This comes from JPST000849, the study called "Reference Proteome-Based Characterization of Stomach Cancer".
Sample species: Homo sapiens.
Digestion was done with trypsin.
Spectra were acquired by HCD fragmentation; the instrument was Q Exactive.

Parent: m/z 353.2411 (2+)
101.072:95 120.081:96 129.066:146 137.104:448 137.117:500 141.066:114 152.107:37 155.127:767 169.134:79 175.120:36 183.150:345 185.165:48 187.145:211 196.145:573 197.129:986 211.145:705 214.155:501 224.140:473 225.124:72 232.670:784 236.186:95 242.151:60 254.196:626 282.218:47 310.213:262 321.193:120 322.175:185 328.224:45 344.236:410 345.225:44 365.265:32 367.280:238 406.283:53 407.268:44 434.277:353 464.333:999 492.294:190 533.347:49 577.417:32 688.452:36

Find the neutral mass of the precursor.
First m/z − 1.00728, then × 2: 704.468 Da.

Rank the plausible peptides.
AGLPVIK[+8.0142]
Match probability: 85%
Also possible: AGLPIVK[+8.0142], 10%

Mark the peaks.
101.072 a2
129.066 b2
137.117 y1-H2O
155.127 y1
169.134 int PV-CO
183.150 int LP-CO
197.129 int PV
211.145 int LP
214.155 a3
224.140 b3-H2O
232.670 y4 2+
242.151 b3
310.213 int LPV
321.193 b4-H2O
344.236 p-H2O 2+
367.280 y3
464.333 y4
533.347 b6-H2O
577.417 y5

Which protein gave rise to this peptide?
Cardiomyopathy-associated protein 5 (CMYA5, Q8N3K9), residues 1470 to 1476.

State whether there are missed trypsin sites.
No.

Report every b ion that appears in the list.
b2 and b3.